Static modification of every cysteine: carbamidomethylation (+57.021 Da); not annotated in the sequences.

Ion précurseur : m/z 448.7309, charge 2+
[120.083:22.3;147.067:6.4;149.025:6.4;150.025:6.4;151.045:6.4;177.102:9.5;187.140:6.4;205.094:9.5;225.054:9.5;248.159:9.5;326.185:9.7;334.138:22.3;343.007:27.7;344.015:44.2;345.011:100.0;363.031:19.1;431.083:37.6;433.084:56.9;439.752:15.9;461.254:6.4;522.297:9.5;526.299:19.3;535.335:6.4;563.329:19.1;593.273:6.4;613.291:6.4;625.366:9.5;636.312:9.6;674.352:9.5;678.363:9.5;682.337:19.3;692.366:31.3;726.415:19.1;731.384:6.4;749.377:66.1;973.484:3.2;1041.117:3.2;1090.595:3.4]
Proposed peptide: FGELAMTK
Confidence in the match: 99%
Next best: -
Mods: none | Elemental formula: C40H65N9O12S | Mass error: -0.1 ppm | Intensity explained: 30% | Backbone bonds with an ion: 4 of 7 | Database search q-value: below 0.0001 | Observed mass: 895.447 Da
Fragment ions: 120.083 (imm. F) | 177.102 (a2) | 205.094 (b2) | 248.159 (y2) | 334.138 (b3) | 563.329 (y5) | 674.352 (y6-H2O) | 692.366 (y6) | 731.384 (y7-H2O) | 749.377 (y7)

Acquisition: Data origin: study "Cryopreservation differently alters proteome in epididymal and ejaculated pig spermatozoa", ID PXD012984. Sample: Sus scrofa domesticus. Conditions of this sample: material: spermatozoa. The protease here was trypsin. The experiment used TripleTOF 5600 as its mass spectrometer.